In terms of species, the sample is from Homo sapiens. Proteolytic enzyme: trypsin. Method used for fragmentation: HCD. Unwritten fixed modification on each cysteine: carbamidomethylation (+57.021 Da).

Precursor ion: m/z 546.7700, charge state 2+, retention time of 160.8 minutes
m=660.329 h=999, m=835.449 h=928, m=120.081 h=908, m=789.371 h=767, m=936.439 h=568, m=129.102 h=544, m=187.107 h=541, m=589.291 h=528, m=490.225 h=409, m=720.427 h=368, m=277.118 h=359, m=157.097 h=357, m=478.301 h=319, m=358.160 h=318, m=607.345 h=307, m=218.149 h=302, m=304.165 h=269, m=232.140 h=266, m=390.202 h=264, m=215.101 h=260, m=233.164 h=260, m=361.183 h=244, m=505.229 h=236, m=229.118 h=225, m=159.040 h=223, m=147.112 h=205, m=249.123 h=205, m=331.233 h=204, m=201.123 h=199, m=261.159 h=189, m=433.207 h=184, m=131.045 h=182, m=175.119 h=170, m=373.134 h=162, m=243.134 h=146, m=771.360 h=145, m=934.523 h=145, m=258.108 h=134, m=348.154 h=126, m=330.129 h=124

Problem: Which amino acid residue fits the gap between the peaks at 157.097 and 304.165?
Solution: Gap: 147.068 | Match: phenylalanine (F) | Residue mass: 147.068

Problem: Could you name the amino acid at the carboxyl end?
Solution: Residue: arginine (R).

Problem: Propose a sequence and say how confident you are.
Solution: [Carbamyl]-LFEAVEEGR, probability 99%

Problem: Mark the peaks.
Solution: 175.119 is y1, 232.140 is y2, 361.183 is y3, 490.225 is y4, 589.291 is y5, 660.329 is y6, 789.371 is y7, 936.439 is y8, 157.097 is b1, 304.165 is b2, 433.207 is b3, 771.360 is y7-H2O, 129.102 is a1, 201.123 is int. VE-CO, 229.118 is int. VE, 249.123 is int. FE-CO, 277.118 is int. FE, 348.154 is int. FEA, 358.160 is int. VEE, 120.081 is F immonium

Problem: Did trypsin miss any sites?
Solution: Missed cleavages: none.

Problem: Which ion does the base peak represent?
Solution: Identity of m/z 660.329: y6 - the last 6 residues (AVEEGR), charge 1+.

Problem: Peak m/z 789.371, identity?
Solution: Assignment for m/z 789.371: y7, i.e. the last 7 residues (EAVEEGR), charge 1+.

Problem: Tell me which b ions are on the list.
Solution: b1, b2 and b3.